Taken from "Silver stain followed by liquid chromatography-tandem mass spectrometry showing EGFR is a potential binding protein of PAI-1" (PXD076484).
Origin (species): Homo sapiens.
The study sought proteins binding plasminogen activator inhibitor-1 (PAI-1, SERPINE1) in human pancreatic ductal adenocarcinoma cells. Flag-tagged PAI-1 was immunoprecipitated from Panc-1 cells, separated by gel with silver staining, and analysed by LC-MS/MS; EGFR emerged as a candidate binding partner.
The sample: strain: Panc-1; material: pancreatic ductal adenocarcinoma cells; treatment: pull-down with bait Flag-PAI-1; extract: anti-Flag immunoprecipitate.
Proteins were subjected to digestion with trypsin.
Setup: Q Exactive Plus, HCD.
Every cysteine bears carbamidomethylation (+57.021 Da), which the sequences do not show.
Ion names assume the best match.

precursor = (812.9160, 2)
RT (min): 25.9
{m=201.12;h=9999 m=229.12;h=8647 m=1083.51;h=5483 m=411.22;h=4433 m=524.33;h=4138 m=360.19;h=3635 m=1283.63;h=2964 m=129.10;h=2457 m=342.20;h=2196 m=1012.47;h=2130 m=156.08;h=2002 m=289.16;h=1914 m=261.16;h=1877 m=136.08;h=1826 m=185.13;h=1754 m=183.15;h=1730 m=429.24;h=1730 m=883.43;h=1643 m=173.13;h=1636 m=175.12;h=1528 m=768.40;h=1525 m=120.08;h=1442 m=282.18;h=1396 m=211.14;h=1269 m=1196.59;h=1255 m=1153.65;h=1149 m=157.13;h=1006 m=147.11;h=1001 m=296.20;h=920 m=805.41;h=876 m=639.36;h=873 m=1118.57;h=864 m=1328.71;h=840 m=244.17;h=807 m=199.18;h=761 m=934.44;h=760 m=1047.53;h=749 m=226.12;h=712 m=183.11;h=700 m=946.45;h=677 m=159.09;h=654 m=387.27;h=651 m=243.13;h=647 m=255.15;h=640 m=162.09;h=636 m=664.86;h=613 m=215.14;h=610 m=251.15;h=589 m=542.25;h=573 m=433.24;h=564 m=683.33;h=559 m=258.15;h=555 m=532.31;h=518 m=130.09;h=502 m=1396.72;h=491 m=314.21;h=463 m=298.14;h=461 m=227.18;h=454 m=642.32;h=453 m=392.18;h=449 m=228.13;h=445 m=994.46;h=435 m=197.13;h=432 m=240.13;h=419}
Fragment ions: y_1 = 156.08 | y_2 = 255.15 | y_4 = 524.33 | y_5 = 639.36 | y_6 = 768.40 | y_7 = 883.43 | y_8 = 1012.47 | y_9 = 1083.51 | y_9²⁺ = 542.25 | y_10 = 1196.59 | y_11 = 1283.63 | y_11²⁺ = 642.32 | y_12 = 1396.72 | b_2 = 229.12 | b_3 = 342.20 | b_4 = 429.24 | y_8-H2O = 994.46 | b_4-H2O = 411.22 | a_2 = 201.12 | a_3 = 314.21 | internal IA-CO = 157.13 | internal IA = 185.13 | internal II-CO = 199.18 | internal II = 227.18
Putative peptide: DIISIAEDEDLRVH
How sure: secure
Lower-ranked matches: -
Modified residues: none | Elemental formula: C69H113N19O26 | Organism: Homo sapiens | Precursor neutral mass: 1623.817 Da | Cleavage: one end was not made by the enzyme | Residues whose order the peaks leave open: D1-I2, L11-R12